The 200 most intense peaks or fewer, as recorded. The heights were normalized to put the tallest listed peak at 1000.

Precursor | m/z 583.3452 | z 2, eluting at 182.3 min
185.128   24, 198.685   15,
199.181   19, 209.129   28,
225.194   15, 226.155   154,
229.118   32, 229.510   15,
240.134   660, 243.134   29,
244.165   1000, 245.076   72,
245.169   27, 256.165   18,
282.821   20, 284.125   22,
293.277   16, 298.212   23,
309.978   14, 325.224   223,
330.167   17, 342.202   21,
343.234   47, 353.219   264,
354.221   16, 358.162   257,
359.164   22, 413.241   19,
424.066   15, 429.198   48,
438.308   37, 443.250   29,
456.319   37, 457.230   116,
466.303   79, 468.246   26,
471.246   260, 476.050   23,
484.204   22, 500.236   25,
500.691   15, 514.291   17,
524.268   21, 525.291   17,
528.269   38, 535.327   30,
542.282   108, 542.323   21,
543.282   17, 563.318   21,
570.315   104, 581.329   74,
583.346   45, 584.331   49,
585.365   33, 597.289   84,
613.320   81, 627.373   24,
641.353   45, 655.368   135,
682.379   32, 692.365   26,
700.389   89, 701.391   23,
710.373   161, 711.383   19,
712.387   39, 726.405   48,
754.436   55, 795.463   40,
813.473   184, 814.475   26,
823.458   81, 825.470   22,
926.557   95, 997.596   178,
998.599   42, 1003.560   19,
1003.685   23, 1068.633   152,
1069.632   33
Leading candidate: PAAIIDELVPK
Match confidence: near certain, 99%
Modifications: none
Formula: C54H92N12O16
Theoretical neutral mass: 1164.6754 Da
Explained intensity: 78%
Cleavages seen: 9 of 10
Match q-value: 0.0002
Source protein: ATP synthase gamma chain (atpG, Q8KAW9)
Residues: 215-225
Organism: Chlorobaculum tepidum
Observed mass: 1164.676 Da
Fragment matches: y2 = 244.165 | b3 = 240.134 | b4 = 353.219 | int. IIDE = 471.246 | int. IDE = 358.162 | y3-H2O = 325.224 | y7 = 813.473 | y9 = 997.596 | b7 = 710.373 | y2-H2O = 226.155 | y10 = 1068.633 | int. DELV = 457.230 | y8 = 926.557 | y6 = 700.389 | b8 = 823.458 | b5 = 466.303 | b6 = 581.329 | int. DE = 245.076 | y3 = 343.234 | precursor 2+ = 583.346 | y9 isotope = 998.599 | y7-H2O = 795.463 | y4-H2O = 438.308 | y4 = 456.319 | y5 = 585.365 | y10 isotope = 1069.632 | y6-H2O = 682.379 | int. ID = 229.118 | int. EL = 243.134 | y2 isotope = 245.169 | b7-H2O = 692.365 | y7 isotope = 814.475 | int. AI = 185.128 | y6 isotope = 701.391 | int. AII = 298.212 | int. IDE isotope = 359.164 | int. IID = 342.202 | b6-H2O = 563.318 | b7 isotope = 711.383 | int. AIID = 413.241 | int. AAI = 256.165 | b4 isotope = 354.221

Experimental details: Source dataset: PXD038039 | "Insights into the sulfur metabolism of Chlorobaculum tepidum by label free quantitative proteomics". The sample under study is from Chlorobaculum tepidum TLS. Protease used: trypsin. Acquired with HCD fragmentation.